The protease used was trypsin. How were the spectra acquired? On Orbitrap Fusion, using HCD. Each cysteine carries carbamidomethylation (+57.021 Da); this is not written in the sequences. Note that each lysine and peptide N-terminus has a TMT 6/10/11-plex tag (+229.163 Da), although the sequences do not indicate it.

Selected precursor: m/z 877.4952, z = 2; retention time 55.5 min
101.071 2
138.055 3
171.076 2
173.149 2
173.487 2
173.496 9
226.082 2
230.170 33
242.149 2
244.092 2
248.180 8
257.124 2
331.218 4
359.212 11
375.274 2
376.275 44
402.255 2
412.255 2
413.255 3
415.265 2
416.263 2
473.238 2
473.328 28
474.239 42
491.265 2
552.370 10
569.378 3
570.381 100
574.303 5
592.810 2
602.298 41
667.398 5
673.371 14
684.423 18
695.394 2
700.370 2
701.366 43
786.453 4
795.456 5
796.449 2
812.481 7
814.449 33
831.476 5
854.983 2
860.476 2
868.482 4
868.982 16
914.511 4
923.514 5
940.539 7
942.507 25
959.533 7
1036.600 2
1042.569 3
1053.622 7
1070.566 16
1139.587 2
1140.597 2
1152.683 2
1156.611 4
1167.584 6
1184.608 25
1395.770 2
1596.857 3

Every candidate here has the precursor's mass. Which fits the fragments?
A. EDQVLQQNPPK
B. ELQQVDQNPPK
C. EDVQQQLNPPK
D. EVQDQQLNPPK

Option A.

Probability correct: 0.99
Fragment ions:
570.38 → y_3
376.28 → y_1
701.37 → b_4
474.24 → b_2
602.30 → b_3
230.17 → intact tag
814.45 → b_5
473.33 → y_2
942.51 → b_6
1184.61 → b_8
684.42 → y_4
1070.57 → b_7
868.98 → p-17^2+
673.37 → a_4
359.21 → b_1
552.37 → y_3-18
1053.62 → y_7
812.48 → y_5
940.54 → y_6
1167.58 → b_8-17
923.51 → y_6-17
574.30 → a_3
667.40 → y_4-17
795.46 → y_5-17
331.22 → a_1
868.48 → p-18^2+
1156.61 → a_8
914.51 → a_6
786.45 → a_5
1042.57 → a_7
244.09 → internal DQ
242.15 → internal LQ
1036.60 → y_7-17
1395.77 → y_10
101.07 → Q immonium
1152.68 → y_8
257.12 → internal QQ